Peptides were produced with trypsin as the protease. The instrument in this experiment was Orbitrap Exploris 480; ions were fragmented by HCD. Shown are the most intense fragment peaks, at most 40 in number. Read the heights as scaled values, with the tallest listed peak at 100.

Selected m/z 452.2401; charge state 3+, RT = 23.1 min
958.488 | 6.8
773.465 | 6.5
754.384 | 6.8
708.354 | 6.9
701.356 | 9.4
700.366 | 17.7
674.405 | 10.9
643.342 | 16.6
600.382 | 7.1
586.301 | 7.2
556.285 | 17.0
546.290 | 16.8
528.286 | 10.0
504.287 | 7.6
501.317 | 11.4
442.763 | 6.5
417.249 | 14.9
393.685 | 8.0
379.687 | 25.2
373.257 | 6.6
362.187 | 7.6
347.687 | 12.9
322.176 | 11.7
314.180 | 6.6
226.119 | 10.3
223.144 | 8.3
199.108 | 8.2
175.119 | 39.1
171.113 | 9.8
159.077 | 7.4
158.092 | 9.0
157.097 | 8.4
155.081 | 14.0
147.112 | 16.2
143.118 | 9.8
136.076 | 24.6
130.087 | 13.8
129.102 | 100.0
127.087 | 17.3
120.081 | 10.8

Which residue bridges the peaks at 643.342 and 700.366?
A residue mass of 57.021, that of glycine (G), matches the observed gap of 57.024.

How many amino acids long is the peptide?
13 amino acid residues.

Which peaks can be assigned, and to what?
175.119 = y1 +R | 417.249 = y3 +IE | 546.290 = y4 +E | 643.342 = y5 +P | 322.176 = y5^2 | 700.366 = y6 +G | 314.180 = b3 +KAN | 556.285 = b6 +QGG | 158.092 = y1-17 | 528.286 = y4-18 | 347.687 = b8-18^2

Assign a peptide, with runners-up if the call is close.
KANQGGVGPEIER (prob. 99%)

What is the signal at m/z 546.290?
The peak at m/z 546.290 comes from y4, that is, the last 4 residues (EIER), charge 1+.